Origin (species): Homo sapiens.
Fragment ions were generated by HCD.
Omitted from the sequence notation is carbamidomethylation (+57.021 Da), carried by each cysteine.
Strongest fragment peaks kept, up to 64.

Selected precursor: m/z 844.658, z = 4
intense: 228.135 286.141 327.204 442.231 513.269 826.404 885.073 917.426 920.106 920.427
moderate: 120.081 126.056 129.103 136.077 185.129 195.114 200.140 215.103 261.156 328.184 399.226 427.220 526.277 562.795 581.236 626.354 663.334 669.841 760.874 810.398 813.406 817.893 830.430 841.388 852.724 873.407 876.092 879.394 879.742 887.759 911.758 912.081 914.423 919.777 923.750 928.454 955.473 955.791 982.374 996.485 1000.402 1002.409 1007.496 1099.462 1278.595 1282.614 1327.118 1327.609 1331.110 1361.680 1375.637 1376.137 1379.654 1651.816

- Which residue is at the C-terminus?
  Asparagine, symbol N.

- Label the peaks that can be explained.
  120.081 → F immonium
185.129 → int AL
195.114 → y3^2+
200.140 → a2
215.103 → int VD
228.135 → b2
261.156 → y2
286.141 → int VDA
327.204 → b3
399.226 → int IVDA
442.231 → b4
513.269 → b5
526.277 → y4
562.795 → y8^2+
626.354 → b6
663.334 → y5
669.841 → y10^2+
810.398 → y6
817.893 → y13-NH3^2+
826.404 → y13^2+
852.724 → y21^3+
885.073 → y22^3+
917.426 → y23^3+
996.485 → y7
1327.118 → y22^2+
1327.609 → y22^2+ M+1
1375.637 → y23^2+
1376.137 → y23^2+ M+1
1651.816 → y13

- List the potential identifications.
  (+43.01)-AIVDALPPPCESACTVPTDVDKWFHHQKN (very strong, 99%)

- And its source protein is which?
  Inorganic pyrophosphatase (PPA1, Q15181), residues 261 to 289.

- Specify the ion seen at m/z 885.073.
  m/z 885.073: y22^3+, the last 22 residues (PPCESACTVPTDVDKWFHHQKN), charge 3+.